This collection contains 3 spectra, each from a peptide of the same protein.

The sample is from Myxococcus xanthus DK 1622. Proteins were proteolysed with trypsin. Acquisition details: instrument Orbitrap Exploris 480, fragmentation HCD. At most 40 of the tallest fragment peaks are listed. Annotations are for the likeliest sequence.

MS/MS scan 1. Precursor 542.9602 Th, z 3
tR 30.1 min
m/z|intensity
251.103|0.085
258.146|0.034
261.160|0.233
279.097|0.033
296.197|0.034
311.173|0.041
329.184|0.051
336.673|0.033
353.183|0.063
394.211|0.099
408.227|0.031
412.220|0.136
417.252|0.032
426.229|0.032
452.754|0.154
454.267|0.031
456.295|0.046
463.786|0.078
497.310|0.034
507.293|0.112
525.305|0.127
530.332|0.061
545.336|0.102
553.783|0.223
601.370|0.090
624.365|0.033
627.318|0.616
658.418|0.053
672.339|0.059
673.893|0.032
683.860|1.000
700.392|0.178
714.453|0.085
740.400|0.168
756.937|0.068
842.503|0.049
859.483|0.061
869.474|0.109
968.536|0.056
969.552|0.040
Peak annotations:
456.295	y4
452.754	y7 2+
553.783	y9 2+
627.318	y10 2+
683.860	y11 2+
740.400	y12 2+
261.160	b2
251.103	internal DY-CO
279.097	internal DY
Call: FLIFSDYERPAIR, almost certain

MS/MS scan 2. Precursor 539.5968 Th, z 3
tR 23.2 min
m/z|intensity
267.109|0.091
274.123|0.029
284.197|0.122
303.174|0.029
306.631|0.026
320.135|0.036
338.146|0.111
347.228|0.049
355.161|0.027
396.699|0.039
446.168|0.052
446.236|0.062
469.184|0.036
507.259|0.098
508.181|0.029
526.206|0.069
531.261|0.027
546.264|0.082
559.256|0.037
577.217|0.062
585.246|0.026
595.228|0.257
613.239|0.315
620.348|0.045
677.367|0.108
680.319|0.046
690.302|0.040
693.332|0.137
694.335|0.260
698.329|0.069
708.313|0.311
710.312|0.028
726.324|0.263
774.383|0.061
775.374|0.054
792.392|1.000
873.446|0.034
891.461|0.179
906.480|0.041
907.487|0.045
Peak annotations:
347.228	y3
507.259	y4
620.348	y5
677.367	y6
792.392	y7
396.699	y7 2+
891.461	y8
446.236	y8 2+
267.109	b2
338.146	b3
469.184	b4
526.206	b5
613.239	b6
726.324	b7
774.383	y7-H2O
873.446	y8-H2O
320.135	b3-H2O
595.228	b6-H2O
708.313	b7-H2O
585.246	a6
698.329	a7
274.123	internal LC(cam)
446.168	internal N(deam)GLC(cam)
Call: EHAMGSIVN(deam)GLC(cam)LSK, almost certain

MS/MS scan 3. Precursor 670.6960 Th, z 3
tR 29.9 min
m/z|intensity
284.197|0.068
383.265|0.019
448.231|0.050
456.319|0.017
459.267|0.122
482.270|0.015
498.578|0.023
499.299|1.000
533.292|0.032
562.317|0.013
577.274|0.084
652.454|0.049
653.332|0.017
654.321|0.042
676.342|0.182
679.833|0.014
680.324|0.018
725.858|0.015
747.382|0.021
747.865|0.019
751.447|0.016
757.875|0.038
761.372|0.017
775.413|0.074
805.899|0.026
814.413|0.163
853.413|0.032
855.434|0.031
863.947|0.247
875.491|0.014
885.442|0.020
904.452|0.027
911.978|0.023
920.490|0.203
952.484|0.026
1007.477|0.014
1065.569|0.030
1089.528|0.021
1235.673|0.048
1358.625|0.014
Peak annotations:
448.231	y3
577.274	y4
676.342	y5
775.413	y6
904.452	y7
1089.528	y9
1358.625	y12
757.875	y13 2+
814.413	y14 2+
863.947	y15 2+
920.490	y16 2+
284.197	b3
383.265	b4
652.454	b6
1235.673	b12
805.899	y14-NH3 2+
855.434	y15-NH3 2+
911.978	y16-NH3 2+
Call: GIIVLRPGDANEVVESWR, almost certain

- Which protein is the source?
  Transketolase (tkt, Q1CVV7).

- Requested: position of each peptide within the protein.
  EHAMGSIVNGLCLSK (427-441), FLIFSDYERPAIR (449-461), GIIVLRPGDANEVVESWR (502-519).

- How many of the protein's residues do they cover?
  They account for 46 of the protein's 687 residues (7%).